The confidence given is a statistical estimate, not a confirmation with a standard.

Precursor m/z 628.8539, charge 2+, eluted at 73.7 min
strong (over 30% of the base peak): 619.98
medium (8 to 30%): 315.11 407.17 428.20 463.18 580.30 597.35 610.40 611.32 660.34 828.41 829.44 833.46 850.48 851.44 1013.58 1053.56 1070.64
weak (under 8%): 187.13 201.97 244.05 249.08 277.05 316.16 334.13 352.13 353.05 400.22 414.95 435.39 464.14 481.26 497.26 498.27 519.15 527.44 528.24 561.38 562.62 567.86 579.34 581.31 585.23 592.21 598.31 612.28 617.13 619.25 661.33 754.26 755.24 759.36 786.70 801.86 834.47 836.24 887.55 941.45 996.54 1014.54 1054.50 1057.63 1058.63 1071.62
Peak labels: [(187.13, "y2"), (244.05, "y3"), (352.13, "b4-H2O"), (353.05, "b4-H2O isotope"), (407.17, "y4"), (481.26, "b5-NH3"), (579.34, "b6-H2O"), (580.30, "b6-NH3"), (581.31, "b6-NH3 isotope"), (597.35, "b6"), (598.31, "b6 isotope"), (619.98, "prec-H2O 2+"), (660.34, "y7"), (661.33, "y7 isotope"), (759.36, "y8"), (833.46, "b9-NH3"), (834.47, "b9-NH3 isotope"), (850.48, "b9"), (887.55, "y9"), (996.54, "b10-NH3"), (1013.58, "b10"), (1014.54, "b10 isotope"), (1053.56, "b11-NH3"), (1054.50, "b11-NH3 isotope"), (1057.63, "y11"), (1058.63, "y11 isotope"), (1070.64, "b11"), (1071.62, "b11 isotope")]
Top candidate: QAGLKVPGVYGPA (prob. 0.99)
Monoisotopic mass: 1255.6925 Da
Error: +0.6 ppm
Intensity explained: 58%
Bonds covered: 7 of 12
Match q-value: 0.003
Protein: Putative damage-inducible protein DinB (HNR31_002236, A0A7V9Z7G4)
Precursor neutral mass: 1255.693 Da
Peptide ends: one end was not made by the enzyme
Order not fixed by the main ion series: Q1-A2, G3-L4, P7-V9, P12-A13

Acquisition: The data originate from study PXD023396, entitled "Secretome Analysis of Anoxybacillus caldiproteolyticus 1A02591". In terms of species, the sample is from Thermaerobacillus caldiproteolyticus. Proteins were digested with trypsin. Run on LTQ Orbitrap Elite, fragmented with CID. The fragment scans are low resolution (about ±0.5 m/z).